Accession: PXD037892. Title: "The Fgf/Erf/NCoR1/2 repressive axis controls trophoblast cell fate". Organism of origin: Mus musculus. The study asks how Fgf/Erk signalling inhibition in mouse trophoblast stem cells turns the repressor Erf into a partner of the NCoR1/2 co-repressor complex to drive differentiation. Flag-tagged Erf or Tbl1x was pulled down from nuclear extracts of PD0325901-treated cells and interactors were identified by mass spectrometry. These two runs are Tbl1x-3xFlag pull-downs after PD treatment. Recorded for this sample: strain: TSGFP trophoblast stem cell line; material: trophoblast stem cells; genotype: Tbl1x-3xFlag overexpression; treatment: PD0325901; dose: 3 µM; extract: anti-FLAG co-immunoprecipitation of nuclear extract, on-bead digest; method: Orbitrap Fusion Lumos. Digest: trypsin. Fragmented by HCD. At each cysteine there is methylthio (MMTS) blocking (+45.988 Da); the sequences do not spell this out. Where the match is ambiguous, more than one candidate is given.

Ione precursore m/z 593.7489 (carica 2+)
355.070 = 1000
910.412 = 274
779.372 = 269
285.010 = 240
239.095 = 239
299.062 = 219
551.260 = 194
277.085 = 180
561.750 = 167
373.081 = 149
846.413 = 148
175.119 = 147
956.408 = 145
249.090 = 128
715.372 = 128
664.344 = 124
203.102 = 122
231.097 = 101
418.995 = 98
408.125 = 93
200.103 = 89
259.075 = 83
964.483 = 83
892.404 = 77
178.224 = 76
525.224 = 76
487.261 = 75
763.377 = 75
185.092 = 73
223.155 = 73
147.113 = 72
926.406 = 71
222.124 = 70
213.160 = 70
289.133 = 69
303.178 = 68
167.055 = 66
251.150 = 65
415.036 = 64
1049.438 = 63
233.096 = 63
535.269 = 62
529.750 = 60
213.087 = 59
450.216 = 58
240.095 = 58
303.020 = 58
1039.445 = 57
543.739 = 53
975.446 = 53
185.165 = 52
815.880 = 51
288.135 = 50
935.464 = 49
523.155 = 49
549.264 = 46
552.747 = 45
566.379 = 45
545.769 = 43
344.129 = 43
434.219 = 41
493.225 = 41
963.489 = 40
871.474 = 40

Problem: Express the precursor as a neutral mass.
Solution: Applying (m/z − 1.00728) × 2 yields 1185.483 Da.

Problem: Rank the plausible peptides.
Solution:
- M(ox)EMDLTM(ox)QR, 0.99

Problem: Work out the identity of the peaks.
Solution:
mz,ion
175.119,y1
303.178,y2
450.216,y3
551.260,y4
664.344,y5
779.372,y6
910.412,y7
1039.445,y8
277.085,b2
408.125,b3
523.155,b4
487.261,y4-64
715.372,y6-64
846.413,y7-64
892.404,y7-18
213.087,b2-64
259.075,b2-18
344.129,b3-64
249.090,a2
561.750,precursor-64(2+)

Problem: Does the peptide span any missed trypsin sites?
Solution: Zero.